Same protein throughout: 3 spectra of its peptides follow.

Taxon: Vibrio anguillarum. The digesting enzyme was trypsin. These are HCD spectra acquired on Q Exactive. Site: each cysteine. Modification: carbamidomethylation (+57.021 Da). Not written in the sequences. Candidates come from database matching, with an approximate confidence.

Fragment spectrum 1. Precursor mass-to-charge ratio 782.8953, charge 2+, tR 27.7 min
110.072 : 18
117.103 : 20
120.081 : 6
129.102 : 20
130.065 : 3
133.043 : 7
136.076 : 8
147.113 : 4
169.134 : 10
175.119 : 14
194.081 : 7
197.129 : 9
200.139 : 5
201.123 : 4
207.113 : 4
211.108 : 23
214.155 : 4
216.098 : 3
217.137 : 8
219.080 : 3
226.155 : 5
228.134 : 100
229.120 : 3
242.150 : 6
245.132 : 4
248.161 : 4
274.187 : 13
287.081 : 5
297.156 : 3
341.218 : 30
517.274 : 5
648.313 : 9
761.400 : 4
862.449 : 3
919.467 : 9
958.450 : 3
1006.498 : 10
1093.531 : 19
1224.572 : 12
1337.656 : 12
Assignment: VQLMSSGTIMNEVR (confidence 99%)
Fragment matches:
y1	175.12
a2	200.14
internal EV-CO	201.12
b2-NH3	211.11
internal QL-CO	214.16
internal LM-CO	217.14
internal MS	219.08
b2	228.13
internal EV	229.12
internal QL	242.15
internal LM	245.13
y2	274.19
b3	341.22
y4	517.27
y5	648.31
y6	761.40
y7	862.45
y8	919.47
y9	1006.50
y10	1093.53
y11	1224.57
y12	1337.66

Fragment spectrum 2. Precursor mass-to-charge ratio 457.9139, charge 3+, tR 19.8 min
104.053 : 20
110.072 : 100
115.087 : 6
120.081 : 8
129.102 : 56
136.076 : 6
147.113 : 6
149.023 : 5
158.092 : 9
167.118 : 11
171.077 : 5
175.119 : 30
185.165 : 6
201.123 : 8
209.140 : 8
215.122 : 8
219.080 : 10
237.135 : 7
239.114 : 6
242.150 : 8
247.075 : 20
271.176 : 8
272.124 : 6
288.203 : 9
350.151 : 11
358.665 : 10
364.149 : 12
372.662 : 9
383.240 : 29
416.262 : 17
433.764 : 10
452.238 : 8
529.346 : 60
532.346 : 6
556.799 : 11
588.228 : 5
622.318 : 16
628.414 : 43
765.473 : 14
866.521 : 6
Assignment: KMDMTHVLQLR (confidence 99%)
Fragment matches:
immonium M	104.05
immonium H	110.07
y1-NH3	158.09
y1	175.12
internal HV-CO	209.14
internal MD-CO	219.08
internal HV	237.14
internal TH	239.11
internal LQ	242.15
internal MD	247.08
y2-NH3	271.18
y2	288.20
b6-NH3++	364.15
b6++	372.66
y6++	383.24
y3	416.26
y7++	433.76
prec-NH3+++	452.24
y4	529.35
y9++	556.80
y10++	622.32
y5	628.41
y6	765.47
y7	866.52

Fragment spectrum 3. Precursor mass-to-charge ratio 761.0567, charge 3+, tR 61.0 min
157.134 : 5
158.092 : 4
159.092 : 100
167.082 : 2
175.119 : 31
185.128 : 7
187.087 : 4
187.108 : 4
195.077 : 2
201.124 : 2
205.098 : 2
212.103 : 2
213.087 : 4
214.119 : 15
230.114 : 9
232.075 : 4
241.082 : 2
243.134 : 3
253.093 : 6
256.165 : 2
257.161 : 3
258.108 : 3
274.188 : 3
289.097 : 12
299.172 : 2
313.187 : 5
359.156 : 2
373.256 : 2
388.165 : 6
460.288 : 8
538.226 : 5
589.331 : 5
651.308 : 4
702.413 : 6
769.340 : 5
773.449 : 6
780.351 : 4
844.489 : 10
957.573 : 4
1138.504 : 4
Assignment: HDVDALETQEWLAALESVVR (confidence 99%)
Fragment matches:
internal AL-CO	157.13
y1-NH3	158.09
immonium W	159.09
y1	175.12
internal AL	185.13
internal SV	187.11
internal TQ-H2O	212.10
internal TQ	230.11
internal LE	243.13
b2	253.09
internal LAA	256.17
y2-NH3	257.16
internal QE	258.11
y2	274.19
internal ETQ	359.16
y3	373.26
y4	460.29
b5	538.23
y5	589.33
b6	651.31
y6	702.41
y7	773.45
b7	780.35
y8	844.49
y9	957.57
b10	1138.50

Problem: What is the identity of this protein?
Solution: Pyruvate dehydrogenase E1 component (aceE, A0A289G9Q7).

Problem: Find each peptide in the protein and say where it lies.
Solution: HDVDALETQEWLAALESVVR (6-25), KMDMTHVLQLR (410-420), VQLMSSGTIMNEVR (731-744).

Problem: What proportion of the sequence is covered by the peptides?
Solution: Residue count: 45 covered of 891 total (5%).